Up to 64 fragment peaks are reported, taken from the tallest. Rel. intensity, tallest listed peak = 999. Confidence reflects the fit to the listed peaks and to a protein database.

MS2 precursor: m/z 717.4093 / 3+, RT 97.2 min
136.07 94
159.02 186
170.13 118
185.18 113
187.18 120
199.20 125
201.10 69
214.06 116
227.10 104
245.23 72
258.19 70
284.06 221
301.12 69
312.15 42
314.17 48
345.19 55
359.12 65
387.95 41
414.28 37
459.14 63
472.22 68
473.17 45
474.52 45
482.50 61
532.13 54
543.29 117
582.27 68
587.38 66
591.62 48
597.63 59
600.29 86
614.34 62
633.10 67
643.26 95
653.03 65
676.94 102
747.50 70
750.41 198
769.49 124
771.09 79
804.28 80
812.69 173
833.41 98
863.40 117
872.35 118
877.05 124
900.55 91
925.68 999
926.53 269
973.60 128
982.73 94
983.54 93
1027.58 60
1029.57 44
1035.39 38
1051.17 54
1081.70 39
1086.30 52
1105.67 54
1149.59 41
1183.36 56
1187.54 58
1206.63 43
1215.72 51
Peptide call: WNPESSLRNPTVLIALLAR, near certain
PTMs: none
Chemical formula: C97H160N28O27
Error: +2.5 ppm
Share of listed intensity explained: 39%
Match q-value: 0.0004
Source protein: Procollagen galactosyltransferase 1-A (colgalt1-a, A0JPH3)
Residues: 32-50
Organism: Xenopus laevis
Ions assigned: 159.02 (imm(W)), 284.06 (b2-NH3), 301.12 (b2), 359.12 (y3), 472.22 (y4), 543.29 (y5), 614.34 (b5), 769.49 (y7), 804.28 (b14^2 or y15-NH3^2), 812.69 (y15^2), 877.05 (y16^2), 925.68 (y17^2), 973.60 (y18-H2O^2), 982.73 (y18^2)

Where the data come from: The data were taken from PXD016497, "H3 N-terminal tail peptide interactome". Organism: Xenopus laevis. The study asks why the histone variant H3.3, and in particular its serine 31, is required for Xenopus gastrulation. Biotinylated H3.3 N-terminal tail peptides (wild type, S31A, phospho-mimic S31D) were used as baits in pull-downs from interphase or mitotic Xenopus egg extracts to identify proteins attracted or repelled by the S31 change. Sample details: material: egg extract; extract: biotinylated H3.3 N-terminal tail peptide pull-down, streptavidin beads. The enzyme used for digestion was trypsin. MS/MS on Orbitrap Fusion, fragmentation by HCD. MS2 resolution: low (0.5 m/z tolerance).